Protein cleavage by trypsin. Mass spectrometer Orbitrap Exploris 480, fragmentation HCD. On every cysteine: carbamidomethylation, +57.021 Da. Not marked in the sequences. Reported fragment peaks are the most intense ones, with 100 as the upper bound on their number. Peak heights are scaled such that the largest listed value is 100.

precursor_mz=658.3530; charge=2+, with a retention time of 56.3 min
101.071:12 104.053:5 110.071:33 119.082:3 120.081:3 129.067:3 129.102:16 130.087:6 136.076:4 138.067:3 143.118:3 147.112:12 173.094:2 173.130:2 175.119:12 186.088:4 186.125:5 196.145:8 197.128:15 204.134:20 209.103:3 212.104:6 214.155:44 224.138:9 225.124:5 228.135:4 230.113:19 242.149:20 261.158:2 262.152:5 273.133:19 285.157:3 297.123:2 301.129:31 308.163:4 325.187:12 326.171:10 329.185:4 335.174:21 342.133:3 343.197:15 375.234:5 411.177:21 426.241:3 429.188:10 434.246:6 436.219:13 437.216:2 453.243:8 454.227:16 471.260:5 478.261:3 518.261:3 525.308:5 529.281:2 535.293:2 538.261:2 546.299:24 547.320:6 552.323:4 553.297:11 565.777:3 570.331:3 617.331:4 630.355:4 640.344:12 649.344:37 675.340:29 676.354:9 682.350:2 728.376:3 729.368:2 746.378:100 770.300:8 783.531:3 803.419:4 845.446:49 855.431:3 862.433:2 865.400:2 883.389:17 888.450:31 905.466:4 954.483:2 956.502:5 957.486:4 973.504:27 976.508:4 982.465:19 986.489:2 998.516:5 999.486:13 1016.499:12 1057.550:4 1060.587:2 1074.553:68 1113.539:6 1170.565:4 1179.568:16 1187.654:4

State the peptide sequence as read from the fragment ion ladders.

The precursor at m/z 658.3530 with charge 2+ has a neutral mass of 1314.691 Da.

From the C-terminus, the y series, with water plus one proton (19.018) as its origin:
y1 175.119: +156.101 = R
y2 262.152: +87.033 = S
y3 375.234: +113.082 = L/I
y5 546.299: +171.065 = possibly G + N
y6 675.340: +129.041 = E
y7 746.378: +71.038 = A
y8 845.446: +99.068 = V
y9 973.504: +128.058 = Q
y10 1074.553: +101.049 = T
Last y -> MH+ (whole peptide): 241.15 = possibly L/I + Q

b-ion ladder, read starting at the N-terminus, from a single proton (1.007):
b2 242.149: +241.142 = possibly L/I + Q
b3 343.197: +101.048 = T
b4 471.260: +128.063 = Q

That gives [241.142]TQVAE[171.065]LSR; these steps do not settle the rest. Any L could be I.

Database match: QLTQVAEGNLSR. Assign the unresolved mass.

241.142 = QL (calculated 241.143)
171.065 = GN (calculated 171.064)
Whole peptide: calculated 1314.689 Da, measured 1314.691.

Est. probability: 99%
What each peak is:
  101.07 a1
  175.12 y1
  212.10 int. TQ-H2O
  214.16 a2
  224.14 b2-H2O
  225.12 b2-NH3
  228.14 int. QV
  230.11 int. TQ
  242.15 b2
  262.15 y2
  285.16 int. GNL
  325.19 b3-H2O
  326.17 b3-NH3
  343.20 b3
  375.23 y3
  453.24 b4-H2O
  454.23 b4-NH3
  471.26 b4
  546.30 y5
  553.30 b5-NH3
  649.34 p-H2O²⁺
  675.34 y6
  746.38 y7
  845.45 y8
  973.50 y9
  1074.55 y10
Likely co-fragmented peptide: HYQPDEIVMGK (2+, m/z 658.82): y1 147.11, y2 204.13, b2 301.13, y3 335.17, b3 429.19, b7 883.39, y8 888.45, b8 982.47, y10 1179.57